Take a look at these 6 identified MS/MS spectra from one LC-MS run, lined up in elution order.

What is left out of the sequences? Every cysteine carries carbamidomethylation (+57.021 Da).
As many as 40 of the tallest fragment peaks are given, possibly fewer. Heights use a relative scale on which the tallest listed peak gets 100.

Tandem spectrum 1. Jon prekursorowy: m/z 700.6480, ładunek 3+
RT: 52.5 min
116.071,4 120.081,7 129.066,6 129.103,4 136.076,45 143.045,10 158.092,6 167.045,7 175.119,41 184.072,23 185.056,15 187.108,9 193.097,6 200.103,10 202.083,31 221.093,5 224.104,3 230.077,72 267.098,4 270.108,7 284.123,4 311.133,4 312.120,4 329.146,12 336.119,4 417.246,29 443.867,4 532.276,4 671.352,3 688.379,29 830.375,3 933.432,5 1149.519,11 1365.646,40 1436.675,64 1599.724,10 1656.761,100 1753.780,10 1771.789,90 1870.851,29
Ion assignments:
imm. F: 120.081
int AG: 129.066
imm. Y: 136.076
y1-NH3: 158.092
y1: 175.119
int GY-CO: 193.097
int AGA: 200.103
a2: 202.083
int GY: 221.093
b2: 230.077
b3-H2O: 311.133
b3-NH3: 312.120
b3: 329.146
int DGY: 336.119
y3: 417.246
y4: 532.276
y5-NH3: 671.352
y5: 688.379
y9-NH3: 1149.519
y12: 1365.646
y13: 1436.675
y15: 1656.761
y16-H2O: 1753.780
y16: 1771.789
y17: 1870.851
Best hit: NDVDGYAGAASEFDRDLER
Confidence: near certain, 99%
Explained intensity: 86%
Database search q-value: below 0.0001
Order not fixed by the main ion series: N1-D2, G5-Y6, G8-D14, L17-E18

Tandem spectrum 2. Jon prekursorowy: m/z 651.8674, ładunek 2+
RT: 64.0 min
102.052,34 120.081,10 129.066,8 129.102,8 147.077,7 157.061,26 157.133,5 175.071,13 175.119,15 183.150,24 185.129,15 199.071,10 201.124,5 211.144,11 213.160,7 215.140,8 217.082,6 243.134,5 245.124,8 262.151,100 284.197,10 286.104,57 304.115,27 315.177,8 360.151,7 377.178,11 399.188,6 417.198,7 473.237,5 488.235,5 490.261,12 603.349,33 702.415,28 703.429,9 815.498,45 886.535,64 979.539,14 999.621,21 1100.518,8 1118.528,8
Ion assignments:
a2: 147.077
b2-H2O: 157.061
int IA-CO: 157.133
b2: 175.071
y1: 175.119
int IA: 185.129
int SE-H2O: 199.071
int LV: 213.160
int EI-CO: 215.140
int SE: 217.082
int EI: 243.134
y2-NH3: 245.124
y2: 262.151
int ALV: 284.197
b3-H2O: 286.104
b3: 304.115
y3-NH3: 360.151
y3: 377.178
b4-H2O: 399.188
b4: 417.198
y4-NH3: 473.237
b5: 488.235
y4: 490.261
y5: 603.349
y6: 702.415
y7: 815.498
y8: 886.535
y9: 999.621
Best hit: SSEIALVLLDSR
Confidence: near certain, 99%
Explained intensity: 79%
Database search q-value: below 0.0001
Order not fixed by the main ion series: none

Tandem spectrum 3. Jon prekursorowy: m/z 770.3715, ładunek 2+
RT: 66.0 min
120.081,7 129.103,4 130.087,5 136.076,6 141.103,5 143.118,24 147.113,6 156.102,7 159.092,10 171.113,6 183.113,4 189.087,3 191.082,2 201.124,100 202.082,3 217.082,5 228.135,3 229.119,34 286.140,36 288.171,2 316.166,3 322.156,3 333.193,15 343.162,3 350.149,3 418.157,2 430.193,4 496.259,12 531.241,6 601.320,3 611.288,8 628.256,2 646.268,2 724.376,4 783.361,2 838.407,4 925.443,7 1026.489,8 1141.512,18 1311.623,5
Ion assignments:
y1-H2O: 129.103
y1-NH3: 130.087
imm. Y: 136.076
int IG-CO: 143.118
y1: 147.113
imm. W: 159.092
int IG: 171.113
int TS: 189.087
a2: 201.124
int SN: 202.082
int DT: 217.082
int NL: 228.135
b2: 229.119
b3: 286.140
y2-NH3: 316.166
int YW-CO: 322.156
y2: 333.193
int NLD: 343.162
int YW: 350.149
int DTSN: 418.157
int SNLD: 430.193
y3: 496.259
y4: 611.288
y6: 838.407
y7: 925.443
y8: 1026.489
y9: 1141.512
y11: 1311.623
Best hit: DIGIDTSNLDYWK
Confidence: near certain, 99%
Explained intensity: 88%
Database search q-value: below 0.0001
Order not fixed by the main ion series: D1-I2, N8-L9

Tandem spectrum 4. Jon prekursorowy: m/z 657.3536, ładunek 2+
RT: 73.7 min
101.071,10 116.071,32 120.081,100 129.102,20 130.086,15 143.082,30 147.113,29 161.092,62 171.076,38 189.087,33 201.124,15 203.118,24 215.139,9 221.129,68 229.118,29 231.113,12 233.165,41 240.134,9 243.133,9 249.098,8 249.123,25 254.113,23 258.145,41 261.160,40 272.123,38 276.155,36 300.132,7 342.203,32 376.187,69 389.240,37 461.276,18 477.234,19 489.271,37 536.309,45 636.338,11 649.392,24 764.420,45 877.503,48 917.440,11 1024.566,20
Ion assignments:
imm. F: 120.081
y1-H2O: 129.102
y1-NH3: 130.086
y1: 147.113
a2: 161.092
b2-H2O: 171.076
b2: 189.087
int LD-CO: 201.124
int IE-CO: 215.139
int TF-CO: 221.129
int LD: 229.118
int TF-H2O: 231.113
int FL-CO: 233.165
int IE: 243.133
int TF: 249.123
y2-H2O: 258.145
int FL: 261.160
b3-H2O: 272.123
y2: 276.155
int LDI: 342.203
int FLD: 376.187
y3: 389.240
int TFLD: 477.234
int FLDI: 489.271
y4: 536.309
y5: 649.392
y6: 764.420
y7: 877.503
y8: 1024.566
Best hit: TSTFLDIFIEK
Confidence: near certain, 99%
Explained intensity: 85%
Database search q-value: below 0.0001
Order not fixed by the main ion series: T1-S2

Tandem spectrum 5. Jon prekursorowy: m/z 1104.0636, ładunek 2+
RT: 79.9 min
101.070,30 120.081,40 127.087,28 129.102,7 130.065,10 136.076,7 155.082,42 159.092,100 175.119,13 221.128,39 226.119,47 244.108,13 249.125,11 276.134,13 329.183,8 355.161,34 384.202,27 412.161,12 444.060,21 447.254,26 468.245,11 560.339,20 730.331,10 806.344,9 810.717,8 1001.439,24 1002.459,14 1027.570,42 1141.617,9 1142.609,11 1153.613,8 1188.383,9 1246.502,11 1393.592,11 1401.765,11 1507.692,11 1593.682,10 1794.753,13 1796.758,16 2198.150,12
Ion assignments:
imm. Q: 101.070
imm. F: 120.081
y1-H2O: 129.102
imm. W: 159.092
a2: 221.128
b2: 249.125
y3-NH3: 329.183
int PEQ: 355.161
y4: 447.254
int PEQI: 468.245
y5: 560.339
b7: 806.344
y9: 1027.570
y10: 1141.617
y12: 1401.765
Best hit: TFQGGWELFNPEQILTQAK
Confidence: very likely, 90%
Explained intensity: 50%
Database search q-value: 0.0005
Order not fixed by the main ion series: T1-F2, Q3-E7, L8-F9, P11-I14, T16-K19

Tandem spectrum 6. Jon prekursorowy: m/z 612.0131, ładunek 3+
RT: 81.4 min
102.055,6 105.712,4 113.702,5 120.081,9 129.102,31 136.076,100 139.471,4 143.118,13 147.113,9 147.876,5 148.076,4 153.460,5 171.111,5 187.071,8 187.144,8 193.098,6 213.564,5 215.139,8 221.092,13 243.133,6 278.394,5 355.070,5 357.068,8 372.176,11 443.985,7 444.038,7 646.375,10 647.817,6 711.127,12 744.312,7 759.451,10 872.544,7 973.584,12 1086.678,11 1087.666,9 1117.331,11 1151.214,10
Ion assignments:
imm. E: 102.055
y1-H2O: 129.102
imm. Y: 136.076
int GL-CO: 143.118
y1: 147.113
int GL: 171.111
int EG: 187.071
int LT-CO: 187.144
a2: 193.098
int LT: 215.139
b2: 221.092
int LE: 243.133
int IEE: 372.176
y5: 646.375
y6: 759.451
y7: 872.544
y8: 973.584
y9: 1086.678
Best hit: YGLEGEVLTLIEELKK
Confidence: very likely, 90%
Explained intensity: 68%
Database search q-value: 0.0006
Order not fixed by the main ion series: Y1-G2, L3-V7, E12-K15

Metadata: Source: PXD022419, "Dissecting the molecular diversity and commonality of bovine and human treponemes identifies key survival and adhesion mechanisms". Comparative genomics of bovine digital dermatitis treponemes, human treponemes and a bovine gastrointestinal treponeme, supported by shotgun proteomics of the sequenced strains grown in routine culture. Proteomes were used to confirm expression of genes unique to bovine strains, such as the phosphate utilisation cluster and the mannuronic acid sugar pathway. Experimental condition: material: cell pellet. Protease: trypsin. Note that the instrument was Q Exactive.